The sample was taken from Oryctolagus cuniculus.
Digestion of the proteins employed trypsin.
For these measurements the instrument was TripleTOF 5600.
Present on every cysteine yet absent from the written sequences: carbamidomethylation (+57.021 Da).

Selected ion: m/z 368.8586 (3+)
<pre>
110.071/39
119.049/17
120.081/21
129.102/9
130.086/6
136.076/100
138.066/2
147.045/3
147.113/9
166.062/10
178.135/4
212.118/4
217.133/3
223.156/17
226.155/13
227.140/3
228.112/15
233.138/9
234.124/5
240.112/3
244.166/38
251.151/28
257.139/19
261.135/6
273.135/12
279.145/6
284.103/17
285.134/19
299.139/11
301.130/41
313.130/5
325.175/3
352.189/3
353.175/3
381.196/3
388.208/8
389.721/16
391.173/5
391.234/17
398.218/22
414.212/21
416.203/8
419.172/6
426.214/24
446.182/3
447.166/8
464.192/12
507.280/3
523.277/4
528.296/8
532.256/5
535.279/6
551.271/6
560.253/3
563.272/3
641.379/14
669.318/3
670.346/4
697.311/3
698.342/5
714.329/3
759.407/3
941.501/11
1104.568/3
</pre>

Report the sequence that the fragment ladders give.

Converting the precursor at m/z 368.8586 (3+) to neutral mass gives 1103.554 Da.

Reading the y ions from the C-terminus, with water plus a proton (19.018) as the start:
y1 147.113: +128.095 = K
y2 244.166: +97.053 = P
y3 391.234: +147.068 = F
y4 528.296: +137.062 = H
y5 641.379: +113.083 = L/I
y7 941.501: +300.122 = a gap consistent with H + Y, or N + W
Subtracting the last y ion from MH+: 163.06 = Y

b ladder, read from the N-terminal end, beginning with a proton (1.007):
b? 464.192: +463.185 = a stretch of undetermined residues
b? 714.329: +250.137 = a gap consistent with H + L/I
What remains between the final b ion and the whole peptide (MH+, less water)? 372.22 = a stretch of undetermined residues

Together the steps give Y<300.122>LHFPK, with each open stretch written as its mass. Any L could be I.

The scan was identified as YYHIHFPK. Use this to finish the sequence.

Gap 300.122 -> YH (300.122)
Its calculated mass is 1103.555 Da, and the precursor gives 1103.554.

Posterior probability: 99%
Peak assignments: imm(H) 110.071; imm(F) 120.081; y(1)-H2O 129.102; y(1)-NH3 130.086; imm(Y) 136.076; y(1) 147.113; internal HI-CO 223.156; y(2)-H2O 226.155; y(2)-NH3 227.140; y(2) 244.166; internal HI 251.151; internal HF-CO 257.139; internal YH-CO 273.135; internal HF 285.134; a(2) 299.139; internal YH 301.130; internal HIH 388.208; y(6)++ 389.721; y(3) 391.234; internal IHF 398.218; internal YHI 414.212; b(3)-H2O 446.182; b(3) 464.192; y(4) 528.296; internal HIHF 535.279; internal YHIH 551.271; y(5) 641.379; b(5) 714.329; y(7) 941.501; precursor 1104.568